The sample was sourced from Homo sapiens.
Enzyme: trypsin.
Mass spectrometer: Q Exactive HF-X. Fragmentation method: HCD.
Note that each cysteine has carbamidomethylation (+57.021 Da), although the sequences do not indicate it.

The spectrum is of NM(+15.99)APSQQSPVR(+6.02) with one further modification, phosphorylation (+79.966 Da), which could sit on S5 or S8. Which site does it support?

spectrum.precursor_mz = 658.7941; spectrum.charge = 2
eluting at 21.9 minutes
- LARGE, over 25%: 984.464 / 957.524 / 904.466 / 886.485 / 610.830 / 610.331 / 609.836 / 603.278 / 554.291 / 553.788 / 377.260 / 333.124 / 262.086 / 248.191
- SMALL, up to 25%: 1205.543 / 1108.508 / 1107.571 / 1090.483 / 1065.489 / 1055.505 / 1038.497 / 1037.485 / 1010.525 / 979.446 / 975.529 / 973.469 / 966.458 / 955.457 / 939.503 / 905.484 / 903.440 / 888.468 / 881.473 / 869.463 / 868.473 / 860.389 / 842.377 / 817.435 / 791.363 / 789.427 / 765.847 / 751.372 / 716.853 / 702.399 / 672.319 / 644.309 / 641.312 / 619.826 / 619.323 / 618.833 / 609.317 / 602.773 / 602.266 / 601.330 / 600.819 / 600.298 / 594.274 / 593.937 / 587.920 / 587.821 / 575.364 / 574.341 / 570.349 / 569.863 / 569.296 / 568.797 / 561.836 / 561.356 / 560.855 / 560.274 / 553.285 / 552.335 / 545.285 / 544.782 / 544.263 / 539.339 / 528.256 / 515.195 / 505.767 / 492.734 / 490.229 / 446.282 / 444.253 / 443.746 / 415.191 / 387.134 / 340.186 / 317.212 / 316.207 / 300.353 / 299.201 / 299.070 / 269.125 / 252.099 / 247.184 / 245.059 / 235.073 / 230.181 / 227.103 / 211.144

S8 bears the modification, and the peptide is NM(+15.99)APSQQS(+79.97)PVR(+6.02). A fit to y4+ at 544.263 and y5+ at 672.319 is obtained with S8 and not with S5.

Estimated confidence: 0.99
Peaks accounted for:
245.059  b2-NH3+
262.086  b2+
269.125  b3-CH4SO+
333.124  b3+
377.260  y3+
443.746  y8-H3PO4++
446.282  y4-H3PO4+
492.734  y8++
528.256  y9++
544.263  y4+
574.341  y5-H3PO4+
672.319  y5+
702.399  y6-H3PO4+
789.427  y7-H3PO4+
886.485  y8-H3PO4+
957.524  y9-H3PO4+
966.458  y8-H2O+
984.464  y8+
1037.485  y9-H2O+
1038.497  y9-H2O+ isotope
1055.505  y9+